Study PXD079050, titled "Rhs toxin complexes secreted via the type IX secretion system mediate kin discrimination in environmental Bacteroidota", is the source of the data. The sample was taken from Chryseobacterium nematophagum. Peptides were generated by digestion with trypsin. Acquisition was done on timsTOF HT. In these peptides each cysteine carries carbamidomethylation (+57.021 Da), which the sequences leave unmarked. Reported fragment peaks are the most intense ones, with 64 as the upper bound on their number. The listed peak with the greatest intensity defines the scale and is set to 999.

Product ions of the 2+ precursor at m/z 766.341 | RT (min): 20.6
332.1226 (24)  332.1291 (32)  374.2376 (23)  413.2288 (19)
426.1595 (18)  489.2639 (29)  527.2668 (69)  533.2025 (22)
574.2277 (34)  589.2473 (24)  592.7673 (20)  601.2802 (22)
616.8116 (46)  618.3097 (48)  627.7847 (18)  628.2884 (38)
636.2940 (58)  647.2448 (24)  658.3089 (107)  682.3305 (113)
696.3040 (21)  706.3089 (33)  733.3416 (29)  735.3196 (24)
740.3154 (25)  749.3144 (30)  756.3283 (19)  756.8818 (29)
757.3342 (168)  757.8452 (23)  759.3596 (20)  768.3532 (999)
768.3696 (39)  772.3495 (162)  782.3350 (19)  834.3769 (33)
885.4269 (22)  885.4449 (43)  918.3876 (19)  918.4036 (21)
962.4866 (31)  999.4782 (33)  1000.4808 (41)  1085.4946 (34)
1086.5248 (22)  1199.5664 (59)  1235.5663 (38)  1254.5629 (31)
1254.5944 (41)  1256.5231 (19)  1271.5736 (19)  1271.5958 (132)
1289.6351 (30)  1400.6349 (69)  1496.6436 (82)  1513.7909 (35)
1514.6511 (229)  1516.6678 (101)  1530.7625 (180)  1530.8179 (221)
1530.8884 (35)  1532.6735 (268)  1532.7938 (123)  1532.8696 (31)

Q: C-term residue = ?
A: Arginine, R.

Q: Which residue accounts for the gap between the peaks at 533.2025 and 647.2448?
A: Difference 114.0423, in line with asparagine (N) (residue mass 114.0429).

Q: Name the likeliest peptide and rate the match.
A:
1) MEANSNLNMNHTR - high

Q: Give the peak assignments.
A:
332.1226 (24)[unassigned]  332.1291 (32)[b3]  374.2376 (23)[unassigned]  413.2288 (19)[y3]
426.1595 (18)[unassigned]  489.2639 (29)[unassigned]  527.2668 (69)[y4]  533.2025 (22)[b5]
574.2277 (34)[unassigned]  589.2473 (24)[unassigned]  592.7673 (20)[unassigned]  601.2802 (22)[unassigned]
616.8116 (46)[unassigned]  618.3097 (48)[unassigned]  627.7847 (18)[y11-NH3^2]  628.2884 (38)[unassigned]
636.2940 (58)[y11^2]  647.2448 (24)[b6]  658.3089 (107)[y5]  682.3305 (113)[unassigned]
696.3040 (21)[unassigned]  706.3089 (33)[unassigned]  733.3416 (29)[unassigned]  735.3196 (24)[unassigned]
740.3154 (25)[unassigned]  749.3144 (30)[unassigned]  756.3283 (19)[unassigned]  756.8818 (29)[unassigned]
757.3342 (168)[prec-H2O^2]  757.8452 (23)[unassigned]  759.3596 (20)[unassigned]  768.3532 (999)[unassigned]
768.3696 (39)[unassigned]  772.3495 (162)[y6]  782.3350 (19)[unassigned]  834.3769 (33)[unassigned]
885.4269 (22)[unassigned]  885.4449 (43)[y7]  918.3876 (19)[unassigned]  918.4036 (21)[unassigned]
962.4866 (31)[unassigned]  999.4782 (33)[y8]  1000.4808 (41)[y8 isotope]  1085.4946 (34)[unassigned]
1086.5248 (22)[y9]  1199.5664 (59)[unassigned]  1235.5663 (38)[unassigned]  1254.5629 (31)[y11-NH3]
1254.5944 (41)[unassigned]  1256.5231 (19)[b11]  1271.5736 (19)[unassigned]  1271.5958 (132)[y11]
1289.6351 (30)[unassigned]  1400.6349 (69)[y12]  1496.6436 (82)[unassigned]  1513.7909 (35)[unassigned]
1514.6511 (229)[unassigned]  1516.6678 (101)[unassigned]  1530.7625 (180)[unassigned]  1530.8179 (221)[unassigned]
1530.8884 (35)[unassigned]  1532.6735 (268)[unassigned]  1532.7938 (123)[unassigned]  1532.8696 (31)[unassigned]